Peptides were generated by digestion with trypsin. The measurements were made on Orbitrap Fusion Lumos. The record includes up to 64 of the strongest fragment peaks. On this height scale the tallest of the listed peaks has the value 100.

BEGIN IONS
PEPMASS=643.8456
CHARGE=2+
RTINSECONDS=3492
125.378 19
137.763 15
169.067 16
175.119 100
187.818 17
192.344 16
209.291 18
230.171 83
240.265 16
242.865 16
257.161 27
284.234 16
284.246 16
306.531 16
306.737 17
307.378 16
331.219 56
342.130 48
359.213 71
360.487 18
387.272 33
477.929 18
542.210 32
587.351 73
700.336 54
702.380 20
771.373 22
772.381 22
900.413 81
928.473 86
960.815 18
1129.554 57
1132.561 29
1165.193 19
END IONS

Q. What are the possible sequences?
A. {"[TMT6plex]-EPEDAELVR": 0.99}

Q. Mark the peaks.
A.
175.12	y1
387.27	y3
587.35	y5
702.38	y6
928.47	y8
359.21	b1
700.34	b4
771.37	b5
900.41	b6
257.16	y2-NH3
331.22	a1
342.13	internal-PED
542.21	internal-PEDAE
230.17	tag ion

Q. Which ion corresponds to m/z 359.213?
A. It is b1 at m/z 359.213: the first residue (E), charge 1+.